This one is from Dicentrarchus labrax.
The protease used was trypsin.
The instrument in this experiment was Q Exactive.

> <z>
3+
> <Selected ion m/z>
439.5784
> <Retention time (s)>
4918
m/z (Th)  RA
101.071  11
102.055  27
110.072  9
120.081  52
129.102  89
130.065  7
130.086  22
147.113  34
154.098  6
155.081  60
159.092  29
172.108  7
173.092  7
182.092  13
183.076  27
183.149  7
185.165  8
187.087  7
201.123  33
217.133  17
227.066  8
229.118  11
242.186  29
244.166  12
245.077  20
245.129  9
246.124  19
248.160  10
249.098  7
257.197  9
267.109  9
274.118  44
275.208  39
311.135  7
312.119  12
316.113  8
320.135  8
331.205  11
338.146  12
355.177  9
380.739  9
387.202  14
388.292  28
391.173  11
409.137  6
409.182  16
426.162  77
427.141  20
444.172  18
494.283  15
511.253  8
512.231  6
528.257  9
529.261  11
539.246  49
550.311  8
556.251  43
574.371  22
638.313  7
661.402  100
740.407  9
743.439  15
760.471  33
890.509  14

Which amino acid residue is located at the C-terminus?
The residue is lysine (K).

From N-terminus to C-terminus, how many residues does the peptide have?
11 residues in total.

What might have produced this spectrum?
QAEDIVSWLKK, probability 99%

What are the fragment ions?
m/z 661.402: y5
m/z 129.102: y1-H2O
m/z 426.162: b4-H2O
m/z 539.246: b5-H2O
m/z 274.118: int(SW)
m/z 275.208: y2
m/z 147.113: y1
m/z 201.123: int(DI-CO)
m/z 760.471: y6
m/z 242.186: int(LK)
m/z 159.092: imm(W)
m/z 388.292: y3
m/z 102.055: imm(E)
m/z 183.076: b2-NH3
m/z 574.371: y4
m/z 130.086: y1-NH3
m/z 245.077: int(ED)
m/z 427.141: b4-NH3
m/z 246.124: int(SW-CO)
m/z 444.172: b4
m/z 743.439: y6-NH3
m/z 387.202: int(SWL)
m/z 182.092: b2-H2O
m/z 312.119: b3-NH3
m/z 229.118: int(DI)
m/z 101.071: a1
m/z 331.205: y5++
m/z 380.739: y6++
m/z 257.197: y2-H2O
m/z 316.113: int(AED)
m/z 550.311: y9-H2O++
m/z 227.066: int(ED-H2O)
m/z 638.313: b6-H2O
m/z 172.108: a2
m/z 311.135: b3-H2O
Probable co-eluting peptide: EHAAFPLPFIRPETK/4 at m/z 438.99, with y2 248.160, b2 267.109, b3 338.146, b4 409.182, b5 556.251, y7 890.509